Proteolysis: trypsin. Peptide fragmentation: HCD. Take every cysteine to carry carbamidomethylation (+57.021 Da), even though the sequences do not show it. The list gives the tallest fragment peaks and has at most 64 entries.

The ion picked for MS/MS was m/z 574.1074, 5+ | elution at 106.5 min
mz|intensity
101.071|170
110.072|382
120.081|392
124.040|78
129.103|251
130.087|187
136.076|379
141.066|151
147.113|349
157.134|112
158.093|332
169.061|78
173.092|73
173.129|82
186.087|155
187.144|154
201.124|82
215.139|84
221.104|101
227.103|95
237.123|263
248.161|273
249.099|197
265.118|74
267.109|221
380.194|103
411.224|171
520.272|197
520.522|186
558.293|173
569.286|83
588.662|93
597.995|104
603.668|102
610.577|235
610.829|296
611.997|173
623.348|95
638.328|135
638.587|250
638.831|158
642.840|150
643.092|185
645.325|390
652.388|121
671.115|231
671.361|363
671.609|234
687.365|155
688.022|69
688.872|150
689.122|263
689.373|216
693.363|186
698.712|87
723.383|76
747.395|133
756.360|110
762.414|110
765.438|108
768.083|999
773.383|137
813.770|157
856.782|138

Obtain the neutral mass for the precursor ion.
Result 2865.501 Da; calc: (m/z − 1.00728) × 5.

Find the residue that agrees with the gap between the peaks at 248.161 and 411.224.
Gap of 163.063 observed, consistent with residue mass 163.063 for tyrosine (Y).

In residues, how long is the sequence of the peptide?
Residue count: 24.

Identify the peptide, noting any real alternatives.
NAIEHPVRTNQIPRQIPEQSFYTK
Probability: 0.99

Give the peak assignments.
y1+ 147.11, y2+ 248.16, y3+ 411.22, y4+ 558.29, y5+ 645.33, y6+ 773.38, y12++ 747.40, y19+++ 768.08, y20+++ 813.77, y21+++ 856.78, b2+ 186.09, b12++ 687.37, b16+++ 623.35, b18+++ 698.71, y1-H2O+ 129.10, y1-NH3+ 130.09, y6-NH3+ 756.36, b2-NH3+ 169.06, a2+ 158.09, internal-PE 227.10, internal-YT-CO 237.12, internal-EH-H2O 249.10, internal-YT 265.12, internal-EH 267.11, internal-IEH 380.19, Q immonium 101.07, H immonium 110.07, F immonium 120.08, Y immonium 136.08

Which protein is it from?
Transmembrane 9 superfamily member 2 (TM9SF2, Q99805), residues 496 to 519.

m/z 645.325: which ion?
The peak at m/z 645.325 is y5+: the last 5 residues (SFYTK), charge 1+.

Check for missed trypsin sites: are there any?
2 in total, after R8 and R14.